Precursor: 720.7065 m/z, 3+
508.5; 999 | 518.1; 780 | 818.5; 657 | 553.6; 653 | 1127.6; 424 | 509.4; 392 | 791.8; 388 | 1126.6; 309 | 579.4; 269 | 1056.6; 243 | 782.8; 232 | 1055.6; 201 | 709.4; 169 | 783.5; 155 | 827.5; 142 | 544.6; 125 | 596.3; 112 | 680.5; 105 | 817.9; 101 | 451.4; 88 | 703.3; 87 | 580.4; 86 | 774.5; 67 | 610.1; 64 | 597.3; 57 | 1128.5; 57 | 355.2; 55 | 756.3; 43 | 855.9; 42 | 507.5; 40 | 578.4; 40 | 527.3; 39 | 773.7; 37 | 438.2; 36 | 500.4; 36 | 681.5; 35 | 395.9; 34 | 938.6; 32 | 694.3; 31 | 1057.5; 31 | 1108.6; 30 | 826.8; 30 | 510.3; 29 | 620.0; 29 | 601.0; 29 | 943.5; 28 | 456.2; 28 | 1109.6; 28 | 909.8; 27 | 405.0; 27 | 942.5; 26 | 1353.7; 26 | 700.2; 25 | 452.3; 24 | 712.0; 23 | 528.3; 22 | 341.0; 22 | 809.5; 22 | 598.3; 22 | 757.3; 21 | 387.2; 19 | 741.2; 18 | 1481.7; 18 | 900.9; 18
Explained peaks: 341.0 = y4^2+; 405.0 = y5^2+; 451.4 = y1; 452.3 = y1 iso1; 508.5 = y2; 509.4 = y2 iso1; 518.1 = y7^2+; 544.6 = y8-18^2+; 553.6 = y8^2+; 578.4 = b7-18; 579.4 = y3; 580.4 = y3 iso1; 596.3 = b7; 597.3 = b7 iso1; 601.0 = y9-18^2+; 610.1 = y9^2+; 680.5 = y4; 681.5 = y4 iso1; 703.3 = y10^2+; 756.3 = b8; 757.3 = b8 iso1; 782.8 = y11^2+ or b15-18^2+; 791.8 = b15^2+; 817.9 = b16-18^2+; 909.8 = y14^2+; 942.5 = b9; 1055.6 = b10; 1108.6 = b11-18; 1126.6 = b11
Likeliest peptide: VGEGPGVC[Carbamidomethyl]WLAPEQTAGK[TMTpro] 99%
Modified residues: carbamidomethylation on C8 and a TMTpro tag on K18 | Elemental formula: C89[13C]7H151N23[15N]2O29S | Intensity explained: 66% | Protein: Aminopeptidase B (RNPEP, Q9H4A4) | Taxon: Homo sapiens | Precursor neutral mass: 2159.098 Da | Residues the ladder does not order: V1-G4, P5-V7, P12-E13

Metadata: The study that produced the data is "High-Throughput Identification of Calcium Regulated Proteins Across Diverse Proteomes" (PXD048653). Species sampled: Homo sapiens. The sample: strain: HEK293T; material: cell lysate, soluble fraction after heating; treatment: thermal gradient 42-62 °C (PISA); fraction: 2. The digesting enzyme was trypsin. Instrument and fragmentation method: Orbitrap Eclipse, CID. Fragment tolerance: 0.5 m/z.